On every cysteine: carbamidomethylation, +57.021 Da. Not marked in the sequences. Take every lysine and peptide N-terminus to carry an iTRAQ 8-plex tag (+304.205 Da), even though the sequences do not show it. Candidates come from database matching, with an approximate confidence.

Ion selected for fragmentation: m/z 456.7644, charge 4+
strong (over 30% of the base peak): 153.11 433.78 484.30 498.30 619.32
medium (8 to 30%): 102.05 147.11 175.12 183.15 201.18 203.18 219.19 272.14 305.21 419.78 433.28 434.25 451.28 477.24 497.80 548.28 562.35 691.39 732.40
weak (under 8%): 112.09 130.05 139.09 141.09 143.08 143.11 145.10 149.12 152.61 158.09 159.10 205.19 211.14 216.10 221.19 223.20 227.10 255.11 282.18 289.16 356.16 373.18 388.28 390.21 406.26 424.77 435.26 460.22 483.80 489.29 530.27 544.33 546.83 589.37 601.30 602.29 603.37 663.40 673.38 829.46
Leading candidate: EKEPIAASTNR
Estimated confidence: 99%
Other contenders: nothing close
Mods: only the fixed ones | Formula: C64[13C]14H134N22[15N]2O25 | Theoretical neutral mass: 1823.0362 Da | Bond coverage: 10 of 10 | Residues whose order the peaks leave open: none
Assigned peaks:
ion	m/z
imm E	102.05
imm R-NH3	112.09
int(AA)	143.08
y1-NH3	158.09
y1	175.12
int(PI-CO)	183.15
int(PI)	211.14
int(TN)	216.10
int(EP)	227.10
y2-NH3	272.14
int(PIA)	282.18
y2	289.16
y3-NH3	373.18
y3	390.21
a1	406.26
b2-H2O++	424.77
b2++	433.78
b1	434.25
y4-NH3	460.22
y4	477.24
b3-H2O++	489.29
b3++	498.30
y5-H2O	530.27
b4++	546.83
y5	548.28
int(KE)	562.35
y6-H2O	601.30
y6-NH3	602.29
b5++	603.37
y6	619.32
y7	732.40
y8	829.46

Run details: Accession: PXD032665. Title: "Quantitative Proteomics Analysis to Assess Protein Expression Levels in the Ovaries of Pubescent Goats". Species sampled: Capra hircus. The sample: strain: Anhui white goat; material: ovary; itraq mix: prepubertal and pubertal ovaries. Protein cleavage by trypsin. MS instrument: Q Exactive HF.